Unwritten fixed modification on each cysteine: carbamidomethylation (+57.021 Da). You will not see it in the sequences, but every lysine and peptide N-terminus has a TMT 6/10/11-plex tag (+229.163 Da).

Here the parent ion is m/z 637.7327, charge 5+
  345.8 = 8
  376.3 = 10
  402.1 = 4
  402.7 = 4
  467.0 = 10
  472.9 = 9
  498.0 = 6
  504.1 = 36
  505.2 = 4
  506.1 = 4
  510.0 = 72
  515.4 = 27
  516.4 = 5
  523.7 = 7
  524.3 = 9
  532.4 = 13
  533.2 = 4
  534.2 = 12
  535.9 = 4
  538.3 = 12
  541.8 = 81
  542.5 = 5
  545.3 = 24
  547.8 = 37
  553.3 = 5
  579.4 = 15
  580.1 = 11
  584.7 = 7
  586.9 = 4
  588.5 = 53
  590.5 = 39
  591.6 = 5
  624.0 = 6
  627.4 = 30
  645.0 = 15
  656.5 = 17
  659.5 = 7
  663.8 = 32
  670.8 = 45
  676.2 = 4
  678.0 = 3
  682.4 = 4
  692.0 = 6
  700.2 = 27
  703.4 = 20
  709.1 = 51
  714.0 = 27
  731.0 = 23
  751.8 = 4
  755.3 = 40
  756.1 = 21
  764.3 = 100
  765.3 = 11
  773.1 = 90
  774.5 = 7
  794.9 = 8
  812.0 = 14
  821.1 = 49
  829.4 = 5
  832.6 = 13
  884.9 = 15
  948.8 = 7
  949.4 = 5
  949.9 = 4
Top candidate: HNHDLSSYQDTIQQLENELRGTK, 99%
Modified residues: only the fixed ones; Chemical formula: C130[13C]8H220N38[15N]2O46; Monoisotopic mass: 3183.6314 Da; Bonds covered: 10 of 22; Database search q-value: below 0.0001; Order taken from the database: H1-Q9, D10-T11, E16-E18, G21-T22
What each peak is: 376.3 y1, 534.2 y3, 588.5 y8^2, 645.0 y9^2, 709.1 y10^2, 773.1 y11^2, 656.5 b9^2, 764.3 b11^2, 821.1 b12^2, 547.8 b12^3, 884.9 b13^2, 670.8 b15^3, 794.9 b18^3, 832.6 b19^3, 812.0 b12-H2O^2, 590.5 a3 or b13^3, 714.0 b10^2 or b16^3

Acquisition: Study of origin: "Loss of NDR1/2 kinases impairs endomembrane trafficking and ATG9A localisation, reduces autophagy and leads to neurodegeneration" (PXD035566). Origin (species): Mus musculus. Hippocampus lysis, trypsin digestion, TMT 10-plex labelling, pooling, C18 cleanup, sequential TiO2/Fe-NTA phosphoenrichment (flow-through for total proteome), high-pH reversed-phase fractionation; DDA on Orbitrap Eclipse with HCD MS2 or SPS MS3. The sample: strain: C57BL/6J background; material: hippocampus; time: postnatal day 20; extract: total proteome (phospho-enrichment flow-through), high-pH reversed-phase fraction; tmt mix: 5 control and 5 Ndr1/2 double knockout hippocampi; fraction: high-pH fraction 4. The proteins had been digested by trypsin. The instrument was Orbitrap Eclipse, and the fragmentation method was CID. MS2 resolution: low (0.5 m/z tolerance).